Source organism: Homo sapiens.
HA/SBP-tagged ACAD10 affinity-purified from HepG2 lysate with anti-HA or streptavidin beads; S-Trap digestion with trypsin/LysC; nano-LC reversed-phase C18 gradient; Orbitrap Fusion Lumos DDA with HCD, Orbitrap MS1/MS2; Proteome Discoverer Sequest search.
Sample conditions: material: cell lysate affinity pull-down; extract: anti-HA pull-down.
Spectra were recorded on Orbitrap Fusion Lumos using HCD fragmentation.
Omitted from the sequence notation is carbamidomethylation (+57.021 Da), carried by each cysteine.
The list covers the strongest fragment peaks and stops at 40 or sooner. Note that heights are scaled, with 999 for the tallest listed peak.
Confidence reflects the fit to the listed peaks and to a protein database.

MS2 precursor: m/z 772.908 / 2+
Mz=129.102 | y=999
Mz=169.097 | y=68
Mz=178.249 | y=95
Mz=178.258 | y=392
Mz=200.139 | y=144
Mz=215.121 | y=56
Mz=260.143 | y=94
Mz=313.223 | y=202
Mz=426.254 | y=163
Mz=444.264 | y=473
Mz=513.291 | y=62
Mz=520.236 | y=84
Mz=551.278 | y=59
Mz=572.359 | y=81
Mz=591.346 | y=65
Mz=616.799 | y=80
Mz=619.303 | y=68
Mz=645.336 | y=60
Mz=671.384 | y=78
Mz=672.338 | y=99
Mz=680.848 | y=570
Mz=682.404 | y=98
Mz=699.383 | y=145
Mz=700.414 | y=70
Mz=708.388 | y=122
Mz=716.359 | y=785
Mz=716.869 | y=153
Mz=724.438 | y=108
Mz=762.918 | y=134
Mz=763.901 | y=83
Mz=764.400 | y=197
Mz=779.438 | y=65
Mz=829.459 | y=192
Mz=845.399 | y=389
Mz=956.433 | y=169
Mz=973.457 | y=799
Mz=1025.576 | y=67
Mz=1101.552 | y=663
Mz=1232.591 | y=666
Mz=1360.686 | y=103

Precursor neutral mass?
First m/z − 1.00728, then × 2: 1543.801 Da.

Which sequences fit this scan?
LAKMKQEPVRSEE
P(correct): 0.99
Could also be: nothing close

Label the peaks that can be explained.
internal AK at 200.139, internal KM at 260.143, b3+ at 313.223, b4-H2O+ at 426.254, b4+ at 444.264, b9++ at 513.291, y4+ at 520.236, y9++ at 551.278, b5+ at 572.359, b10++ at 591.346, y10++ at 616.799, y5+ at 619.303, y11-NH3++ at 672.338, y11++ at 680.848, b6-H2O+ at 682.404, b12++ at 699.383, b6+ at 700.414, y6+ at 716.359, precursor-H2O++ at 763.901, precursor-NH3++ at 764.400, b7+ at 829.459, y7+ at 845.399, y8-NH3+ at 956.433, y8+ at 973.457, b9+ at 1025.576, y9+ at 1101.552, y10+ at 1232.591, y11+ at 1360.686

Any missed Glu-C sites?
Missed cleavage count: 1; located after E12.

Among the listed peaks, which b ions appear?
b3, b4, b5, b6, b7, b9, b10 and b12.

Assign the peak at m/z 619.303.
m/z 619.303, ion y5+, the last 5 residues (VRSEE), charge 1+.

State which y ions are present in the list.
y4, y5, y6, y7, y8, y9, y10 and y11.